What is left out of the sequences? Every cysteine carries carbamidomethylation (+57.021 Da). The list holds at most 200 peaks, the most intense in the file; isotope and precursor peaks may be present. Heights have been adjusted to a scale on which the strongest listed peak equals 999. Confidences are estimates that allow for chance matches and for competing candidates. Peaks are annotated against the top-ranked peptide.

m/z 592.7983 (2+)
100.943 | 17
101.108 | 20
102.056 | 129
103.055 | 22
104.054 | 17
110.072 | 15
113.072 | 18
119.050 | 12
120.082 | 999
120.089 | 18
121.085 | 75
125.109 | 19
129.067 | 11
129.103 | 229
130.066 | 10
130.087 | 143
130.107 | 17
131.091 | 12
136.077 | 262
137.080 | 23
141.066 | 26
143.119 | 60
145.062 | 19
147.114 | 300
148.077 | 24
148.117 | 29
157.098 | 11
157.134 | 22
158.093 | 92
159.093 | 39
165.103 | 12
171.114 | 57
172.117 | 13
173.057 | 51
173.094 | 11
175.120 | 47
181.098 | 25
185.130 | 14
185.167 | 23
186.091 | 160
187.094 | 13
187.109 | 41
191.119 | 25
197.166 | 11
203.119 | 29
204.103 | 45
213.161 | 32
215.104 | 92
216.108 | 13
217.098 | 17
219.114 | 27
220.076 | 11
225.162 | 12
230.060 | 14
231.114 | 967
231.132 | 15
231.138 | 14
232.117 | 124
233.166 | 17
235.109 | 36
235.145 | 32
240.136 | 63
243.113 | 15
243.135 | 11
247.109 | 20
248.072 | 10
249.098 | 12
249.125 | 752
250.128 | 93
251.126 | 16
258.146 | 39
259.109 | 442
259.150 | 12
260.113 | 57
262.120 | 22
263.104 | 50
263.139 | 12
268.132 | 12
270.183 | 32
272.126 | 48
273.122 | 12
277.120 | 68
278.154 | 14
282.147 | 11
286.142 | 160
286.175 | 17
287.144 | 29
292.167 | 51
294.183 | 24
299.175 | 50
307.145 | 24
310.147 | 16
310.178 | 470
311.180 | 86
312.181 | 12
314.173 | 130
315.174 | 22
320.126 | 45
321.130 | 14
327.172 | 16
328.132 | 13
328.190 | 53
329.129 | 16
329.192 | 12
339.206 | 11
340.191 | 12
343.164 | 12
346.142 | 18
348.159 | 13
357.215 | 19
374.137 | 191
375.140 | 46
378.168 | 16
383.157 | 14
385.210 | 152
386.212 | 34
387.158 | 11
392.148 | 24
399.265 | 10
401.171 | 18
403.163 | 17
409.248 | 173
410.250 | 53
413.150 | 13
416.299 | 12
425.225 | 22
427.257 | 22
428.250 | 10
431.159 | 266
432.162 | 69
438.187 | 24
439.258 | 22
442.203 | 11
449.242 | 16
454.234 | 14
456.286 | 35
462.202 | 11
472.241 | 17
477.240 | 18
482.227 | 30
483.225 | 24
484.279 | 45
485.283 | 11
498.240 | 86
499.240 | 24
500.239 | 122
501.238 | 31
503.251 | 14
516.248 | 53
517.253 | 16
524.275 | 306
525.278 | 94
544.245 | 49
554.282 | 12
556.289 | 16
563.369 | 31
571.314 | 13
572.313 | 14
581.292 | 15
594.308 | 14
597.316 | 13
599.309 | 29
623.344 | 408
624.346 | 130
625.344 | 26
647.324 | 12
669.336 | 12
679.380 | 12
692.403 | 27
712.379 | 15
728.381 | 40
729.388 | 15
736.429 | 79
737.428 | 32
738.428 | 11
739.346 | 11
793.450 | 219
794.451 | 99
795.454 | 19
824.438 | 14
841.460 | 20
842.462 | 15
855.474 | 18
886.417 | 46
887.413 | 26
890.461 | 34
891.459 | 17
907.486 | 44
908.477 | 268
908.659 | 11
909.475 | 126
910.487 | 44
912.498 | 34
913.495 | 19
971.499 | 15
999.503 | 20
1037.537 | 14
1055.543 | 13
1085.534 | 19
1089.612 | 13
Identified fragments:
147.114 → y_1 +K
278.154 → y_2 +M
425.225 → y_3 +F
739.346 → y_6 +NAE
886.417 → y_7 +F
999.503 → y_8 +I
186.091 → b_2 +NA
299.175 → b_3 +I
129.103 → y_1-H2O
130.087 → y_1-NH3
282.147 → b_3-NH3
158.093 → a_2
101.108 → K immonium
102.056 → E immonium
104.054 → M immonium
120.082 → F immonium
121.085 → F immonium 13C
130.107 → y_1-H2O 13C
131.091 → y_1-NH3 13C
148.117 → y_1 13C
187.094 → b_2 13C
887.413 → y_7 13C
Best match: NAIFNAEFMK [fair, 75%]

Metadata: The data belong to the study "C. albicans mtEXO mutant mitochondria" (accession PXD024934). Source species: Candida albicans. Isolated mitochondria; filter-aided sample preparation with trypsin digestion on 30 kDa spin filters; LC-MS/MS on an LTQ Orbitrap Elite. Sample details: material: isolated mitochondria; extract: FASP trypsin digest. The enzyme used for digestion was trypsin. How were the spectra acquired? On LTQ Orbitrap Elite, using HCD.